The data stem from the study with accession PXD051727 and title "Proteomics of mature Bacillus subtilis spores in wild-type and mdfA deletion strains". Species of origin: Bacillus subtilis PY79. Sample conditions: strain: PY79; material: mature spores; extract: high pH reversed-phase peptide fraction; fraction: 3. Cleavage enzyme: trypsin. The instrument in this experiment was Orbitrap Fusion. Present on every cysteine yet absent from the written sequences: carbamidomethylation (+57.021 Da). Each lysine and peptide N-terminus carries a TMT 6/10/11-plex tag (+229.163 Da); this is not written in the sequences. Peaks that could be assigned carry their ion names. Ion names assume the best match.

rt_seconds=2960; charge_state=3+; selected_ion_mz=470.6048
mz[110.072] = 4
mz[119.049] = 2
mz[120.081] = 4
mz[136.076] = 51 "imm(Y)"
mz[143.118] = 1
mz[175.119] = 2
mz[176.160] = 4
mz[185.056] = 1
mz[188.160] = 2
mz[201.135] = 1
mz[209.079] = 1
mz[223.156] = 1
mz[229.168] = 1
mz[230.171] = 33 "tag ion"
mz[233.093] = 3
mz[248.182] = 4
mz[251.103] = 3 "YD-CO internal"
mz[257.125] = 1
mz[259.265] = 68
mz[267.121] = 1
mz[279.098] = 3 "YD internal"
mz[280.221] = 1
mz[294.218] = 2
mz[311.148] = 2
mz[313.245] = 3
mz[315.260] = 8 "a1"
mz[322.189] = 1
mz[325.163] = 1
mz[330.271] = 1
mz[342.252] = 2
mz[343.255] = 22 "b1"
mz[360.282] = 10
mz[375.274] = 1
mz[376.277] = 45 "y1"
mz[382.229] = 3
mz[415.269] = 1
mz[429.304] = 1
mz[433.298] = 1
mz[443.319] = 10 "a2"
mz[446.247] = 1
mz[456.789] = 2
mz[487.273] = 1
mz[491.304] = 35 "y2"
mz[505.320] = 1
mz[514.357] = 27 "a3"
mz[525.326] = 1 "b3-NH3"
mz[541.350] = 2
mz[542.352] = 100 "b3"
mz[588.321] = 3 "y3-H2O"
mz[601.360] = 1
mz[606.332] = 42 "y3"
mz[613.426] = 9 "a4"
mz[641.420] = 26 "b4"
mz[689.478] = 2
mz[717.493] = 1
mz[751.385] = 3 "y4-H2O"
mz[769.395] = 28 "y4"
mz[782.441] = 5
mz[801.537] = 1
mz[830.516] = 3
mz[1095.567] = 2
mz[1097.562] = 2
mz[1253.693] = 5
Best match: IQAVYDDK
Conf.: 99%
Could also be: n/a
Modified residues: only the fixed ones; Formula: C58[13C]8H106N12[15N]2O19; Calculated monoisotopic mass: 1408.7968 Da; Intensity explained: 73%; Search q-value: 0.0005; Protein match: Probable inactive metalloprotease YmfF (ymfF, O31764); Precursor neutral mass: 1408.793 Da